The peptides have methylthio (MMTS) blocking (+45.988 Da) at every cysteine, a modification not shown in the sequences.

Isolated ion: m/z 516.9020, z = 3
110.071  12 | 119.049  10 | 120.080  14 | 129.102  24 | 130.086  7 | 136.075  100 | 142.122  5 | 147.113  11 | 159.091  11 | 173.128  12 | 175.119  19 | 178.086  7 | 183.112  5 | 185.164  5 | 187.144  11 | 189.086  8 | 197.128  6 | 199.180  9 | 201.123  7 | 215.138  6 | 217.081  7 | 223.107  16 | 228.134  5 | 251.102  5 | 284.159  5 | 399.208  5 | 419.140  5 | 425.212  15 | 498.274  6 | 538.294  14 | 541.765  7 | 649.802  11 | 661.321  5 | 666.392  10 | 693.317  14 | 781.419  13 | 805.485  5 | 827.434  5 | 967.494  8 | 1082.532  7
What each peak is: 136.08 (imm Y) | 159.09 (imm W) | 173.13 (int IS-CO) | 175.12 (y1) | 183.11 (int IS-H2O) | 189.09 (int SE-CO) | 201.12 (int IS) | 217.08 (int SE) | 223.11 (a2) | 251.10 (b2) | 419.14 (int SSED) | 425.21 (y3) | 538.29 (y4) | 541.77 (y8 2+) | 649.80 (y10 2+) | 666.39 (y5) | 693.32 (y11 2+) | 781.42 (y6) | 967.49 (y7) | 1082.53 (y8)
Peptide: YSSEDWDKISYR 99%
Modified residues: none; Molecular formula: C69H97N17O24; Theoretical neutral mass: 1547.6892 Da; Precursor mass error: -3.3 ppm; Matched intensity: 64%; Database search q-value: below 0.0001; Species: Saccharomyces cerevisiae; Neutral mass: 1547.684 Da; Order not fixed by the main ion series: S3-E4, S10-Y11

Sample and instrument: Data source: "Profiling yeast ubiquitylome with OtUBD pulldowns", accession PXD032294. The sample comes from Saccharomyces cerevisiae. Proteins were digested with trypsin. Data were collected on Q Exactive.